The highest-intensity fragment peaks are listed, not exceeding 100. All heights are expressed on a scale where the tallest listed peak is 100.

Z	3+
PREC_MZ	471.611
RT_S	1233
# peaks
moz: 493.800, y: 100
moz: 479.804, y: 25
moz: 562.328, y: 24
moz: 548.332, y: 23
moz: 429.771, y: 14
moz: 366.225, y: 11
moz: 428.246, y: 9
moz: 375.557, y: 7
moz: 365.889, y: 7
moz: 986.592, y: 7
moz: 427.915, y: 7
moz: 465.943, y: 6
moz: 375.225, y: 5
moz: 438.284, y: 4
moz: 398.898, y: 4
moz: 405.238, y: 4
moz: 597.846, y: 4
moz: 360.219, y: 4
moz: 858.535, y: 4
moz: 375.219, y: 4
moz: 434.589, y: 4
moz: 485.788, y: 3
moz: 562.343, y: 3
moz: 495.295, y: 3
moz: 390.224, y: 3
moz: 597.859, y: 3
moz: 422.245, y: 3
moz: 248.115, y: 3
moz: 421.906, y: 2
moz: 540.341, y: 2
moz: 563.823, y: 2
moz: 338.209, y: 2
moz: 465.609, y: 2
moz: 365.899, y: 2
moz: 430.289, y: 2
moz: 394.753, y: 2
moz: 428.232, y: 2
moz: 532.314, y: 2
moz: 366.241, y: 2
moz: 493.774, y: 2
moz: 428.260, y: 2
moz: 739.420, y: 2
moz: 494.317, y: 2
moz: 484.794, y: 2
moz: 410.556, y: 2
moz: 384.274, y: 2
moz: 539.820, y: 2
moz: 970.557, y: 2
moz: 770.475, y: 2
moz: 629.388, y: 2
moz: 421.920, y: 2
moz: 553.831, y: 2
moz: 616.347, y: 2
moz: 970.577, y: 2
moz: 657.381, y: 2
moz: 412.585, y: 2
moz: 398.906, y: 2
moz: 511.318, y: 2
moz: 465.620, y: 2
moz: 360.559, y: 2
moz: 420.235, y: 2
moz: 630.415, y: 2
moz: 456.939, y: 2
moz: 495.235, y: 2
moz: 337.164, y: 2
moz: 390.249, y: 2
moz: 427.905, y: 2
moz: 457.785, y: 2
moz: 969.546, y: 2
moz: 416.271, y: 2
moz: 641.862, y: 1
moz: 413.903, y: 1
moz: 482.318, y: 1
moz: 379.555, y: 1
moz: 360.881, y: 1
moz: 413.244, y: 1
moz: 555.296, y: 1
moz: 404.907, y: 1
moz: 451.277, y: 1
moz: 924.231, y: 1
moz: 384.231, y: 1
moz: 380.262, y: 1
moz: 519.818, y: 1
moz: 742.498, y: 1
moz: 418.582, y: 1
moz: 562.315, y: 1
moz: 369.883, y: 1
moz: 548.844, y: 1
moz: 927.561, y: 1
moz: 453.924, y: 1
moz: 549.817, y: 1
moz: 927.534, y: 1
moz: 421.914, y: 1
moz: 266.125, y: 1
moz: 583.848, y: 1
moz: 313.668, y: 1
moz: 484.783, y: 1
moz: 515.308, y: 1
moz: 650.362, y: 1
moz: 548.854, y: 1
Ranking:
1) RIRTFLAQHASL (high)
Calculated monoisotopic mass: 1411.8048 Da
Matched intensity: 39%
Bond coverage: 5 of 11
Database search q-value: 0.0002
From protein: Transcription and mRNA export factor ENY2 (Eny2, Q9JIX0)
Location: 90-101
Protein's organism: Mus musculus
Precursor neutral mass: 1411.811 Da
Fragment assignments: {"y6++": 313.668, "internal-AQH": 337.164, "b7++": 429.771, "precursor-H2O+++": 465.609, "b8-H2O++": 484.794, "b8++": 493.800, "y5": 555.296, "b9++": 562.328, "b10++": 597.846, "b5-NH3": 657.381, "b6-NH3": 770.475, "b7": 858.535, "b8": 986.592}

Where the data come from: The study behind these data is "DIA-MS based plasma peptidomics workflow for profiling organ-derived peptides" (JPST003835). Source organism: Mus musculus. Experimental condition: material: liver; extract: endogenous peptide extract. These are peptides measured without any protease digest. The measurements were made on timsTOF HT.